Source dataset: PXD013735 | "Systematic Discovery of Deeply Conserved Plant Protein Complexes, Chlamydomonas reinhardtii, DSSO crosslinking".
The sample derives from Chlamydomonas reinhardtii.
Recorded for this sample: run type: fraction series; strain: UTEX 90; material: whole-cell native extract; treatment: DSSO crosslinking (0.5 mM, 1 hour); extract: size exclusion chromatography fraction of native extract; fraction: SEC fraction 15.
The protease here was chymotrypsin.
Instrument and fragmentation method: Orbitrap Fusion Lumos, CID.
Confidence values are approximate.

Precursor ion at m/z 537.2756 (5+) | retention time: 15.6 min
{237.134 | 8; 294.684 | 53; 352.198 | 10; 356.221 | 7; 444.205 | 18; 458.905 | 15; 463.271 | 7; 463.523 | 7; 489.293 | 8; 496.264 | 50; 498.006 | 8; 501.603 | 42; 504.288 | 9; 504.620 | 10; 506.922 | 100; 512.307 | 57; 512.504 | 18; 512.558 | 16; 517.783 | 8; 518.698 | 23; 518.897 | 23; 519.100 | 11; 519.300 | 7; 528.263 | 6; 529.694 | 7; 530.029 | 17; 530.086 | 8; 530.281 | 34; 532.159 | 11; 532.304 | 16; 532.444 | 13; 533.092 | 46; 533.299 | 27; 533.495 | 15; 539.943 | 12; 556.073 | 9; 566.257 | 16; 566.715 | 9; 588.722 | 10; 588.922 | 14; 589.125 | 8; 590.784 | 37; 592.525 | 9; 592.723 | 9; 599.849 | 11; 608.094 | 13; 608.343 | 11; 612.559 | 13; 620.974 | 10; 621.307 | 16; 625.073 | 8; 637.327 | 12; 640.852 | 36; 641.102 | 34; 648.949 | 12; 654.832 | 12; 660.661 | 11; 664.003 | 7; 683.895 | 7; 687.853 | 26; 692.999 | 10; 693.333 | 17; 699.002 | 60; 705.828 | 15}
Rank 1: HVEAEKKGADDKPTKTEDDVKRW
ID confidence: high, 90%
Mods: none | Calculated monoisotopic mass: 2681.3409 Da | Mass error: +0.3 ppm | Bonds covered: 9 of 22 | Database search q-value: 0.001 | Protein match: SKP1-like protein (CHLRE_12g501200v5, A8IJ79) | Measured neutral mass: 2681.342 Da | Residues whose order the peaks leave open: H1-V2, E3-E5, G8-D10, P13-D18, K21-W23
Ion assignments:
m/z 237.134: b2
m/z 294.684: y4²⁺
m/z 352.198: y5²⁺
m/z 458.905: y11³⁺
m/z 489.293: y3
m/z 501.603: y12³⁺
m/z 539.943: y13³⁺
m/z 566.257: b5
m/z 590.784: b11²⁺
m/z 620.974: y16³⁺
m/z 621.307: y16³⁺ M+1
m/z 654.832: b12²⁺
m/z 660.661: b18³⁺
m/z 687.853: y11²⁺
m/z 699.002: b19³⁺